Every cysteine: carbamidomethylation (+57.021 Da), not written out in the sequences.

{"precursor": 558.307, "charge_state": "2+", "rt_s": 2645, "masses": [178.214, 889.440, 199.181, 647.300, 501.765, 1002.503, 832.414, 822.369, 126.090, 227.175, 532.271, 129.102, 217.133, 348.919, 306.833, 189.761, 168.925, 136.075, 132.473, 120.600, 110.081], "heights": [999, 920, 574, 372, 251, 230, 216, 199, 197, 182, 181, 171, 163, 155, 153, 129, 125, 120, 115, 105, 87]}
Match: LIK[GG]DDIER (prob. 99%)
Calculated mass: 1114.5982 Da | Intensity explained: 44% | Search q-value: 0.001
Assignments: y6 at 889.440, a2 at 199.181, y5 at 647.300, y7^2 at 501.765, b2 at 227.175, y4 at 532.271

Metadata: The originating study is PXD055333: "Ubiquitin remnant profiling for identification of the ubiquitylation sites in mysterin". The analysed material came from Homo sapiens. Conditions of this sample: strain: HEK293T; material: cells; genotype: mysterin wild type overexpression; extract: K-ε-GG ubiquitin remnant peptide enrichment. Proteins were subjected to digestion with trypsin. Acquisition: HCD on Orbitrap Fusion Lumos.